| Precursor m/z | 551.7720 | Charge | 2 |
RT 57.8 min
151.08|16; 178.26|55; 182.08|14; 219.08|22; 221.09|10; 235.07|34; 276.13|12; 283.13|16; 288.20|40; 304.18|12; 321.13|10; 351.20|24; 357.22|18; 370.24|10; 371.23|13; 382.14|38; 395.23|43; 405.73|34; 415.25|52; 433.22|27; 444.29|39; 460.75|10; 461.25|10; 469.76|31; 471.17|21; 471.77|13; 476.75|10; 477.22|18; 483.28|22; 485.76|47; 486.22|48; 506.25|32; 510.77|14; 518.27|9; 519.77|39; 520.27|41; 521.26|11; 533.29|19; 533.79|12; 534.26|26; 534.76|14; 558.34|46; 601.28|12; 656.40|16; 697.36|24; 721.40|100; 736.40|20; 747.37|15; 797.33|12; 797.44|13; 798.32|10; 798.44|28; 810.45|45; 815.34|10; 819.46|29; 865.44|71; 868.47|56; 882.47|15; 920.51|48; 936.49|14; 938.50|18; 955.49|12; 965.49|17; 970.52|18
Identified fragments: y2 = 288.20 | y4 = 444.29 | y5 = 558.34 | y6 = 721.40 | y7 = 868.47 | y8 = 955.49 | b2 = 235.07 | b3 = 382.14 | b7 = 815.34 | b8^2 = 486.22 | y3-NH3 = 370.24 | b7-H2O = 797.33 | b7-NH3 = 798.32 | b8-H2O^2 = 477.22 | parent-CH4SO^2 = 519.77
ID: M(ox)SFYNGVRI - secure
Molecular formula: C49H75N13O14S
Calculated mass: 1101.5277 Da
Precursor error: +1.6 ppm
Explained intensity: 31%
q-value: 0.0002
Protein: Histone-lysine N-methyltransferase SETD7 (SETD7, Q8WTS6)
Observed mass: 1101.529 Da
Likely co-fragmented peptide: RSLPENIQF (2+, m/z 552.30): b3 = 357.22 | b6 = 697.36 | y6 = 747.37 | b7 = 810.45 | b8 = 938.50

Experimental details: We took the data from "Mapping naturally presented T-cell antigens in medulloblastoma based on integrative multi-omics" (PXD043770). Sample organism: Homo sapiens. Sample details: material: brain tumor tissue; clinical group: medulloblastoma; extract: HLA class I immunoprecipitation (W6/32). The peptides were measured without protease digestion. The spectra come from Orbitrap Fusion Lumos, and fragmentation was by CID.